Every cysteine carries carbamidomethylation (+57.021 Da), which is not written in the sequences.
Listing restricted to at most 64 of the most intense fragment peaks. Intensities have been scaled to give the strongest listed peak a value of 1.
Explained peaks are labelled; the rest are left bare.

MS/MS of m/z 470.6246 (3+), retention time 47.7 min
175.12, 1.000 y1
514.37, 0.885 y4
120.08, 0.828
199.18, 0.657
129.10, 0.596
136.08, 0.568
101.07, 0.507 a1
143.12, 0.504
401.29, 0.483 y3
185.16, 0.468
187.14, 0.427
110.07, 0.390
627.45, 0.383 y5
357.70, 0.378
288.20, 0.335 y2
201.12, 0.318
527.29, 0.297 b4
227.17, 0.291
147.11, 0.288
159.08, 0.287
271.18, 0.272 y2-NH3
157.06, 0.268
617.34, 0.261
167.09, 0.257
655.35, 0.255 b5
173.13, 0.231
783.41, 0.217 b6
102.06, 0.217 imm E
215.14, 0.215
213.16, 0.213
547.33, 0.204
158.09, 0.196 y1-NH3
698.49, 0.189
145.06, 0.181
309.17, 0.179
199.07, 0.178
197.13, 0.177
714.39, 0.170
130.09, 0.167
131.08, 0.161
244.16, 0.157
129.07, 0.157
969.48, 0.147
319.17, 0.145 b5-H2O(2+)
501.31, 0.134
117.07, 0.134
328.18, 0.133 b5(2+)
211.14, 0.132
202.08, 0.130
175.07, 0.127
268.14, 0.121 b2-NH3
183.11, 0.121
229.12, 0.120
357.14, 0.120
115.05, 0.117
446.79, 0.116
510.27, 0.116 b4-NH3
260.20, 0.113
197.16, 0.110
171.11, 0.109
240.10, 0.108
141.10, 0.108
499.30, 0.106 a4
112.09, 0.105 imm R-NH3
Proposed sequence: QRLEQQLLILR 0.99
PTMs: none
Calculated mass: 1408.8514 Da
Precursor error: +0.4 ppm
Cleavages seen: 7 of 10
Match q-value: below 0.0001
Protein: Histone deacetylase 5 (HDAC5, Q9UQL6)
Species: Homo sapiens
Neutral mass: 1408.852 Da
Residues whose order the peaks leave open: Q1-E4

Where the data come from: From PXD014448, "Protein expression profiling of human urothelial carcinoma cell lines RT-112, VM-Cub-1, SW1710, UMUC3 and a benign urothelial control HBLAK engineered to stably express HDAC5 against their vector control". The sample derives from Homo sapiens. Sample conditions: strain: UM-UC-3; material: cultured cells; genotype: HDAC5 overexpression (lentiviral); health: urothelial carcinoma; medium: DMEM GlutaMAX with 10% fetal calf serum. Proteolysis: trypsin. Instrument used: Q Exactive. Fragmentation used: HCD.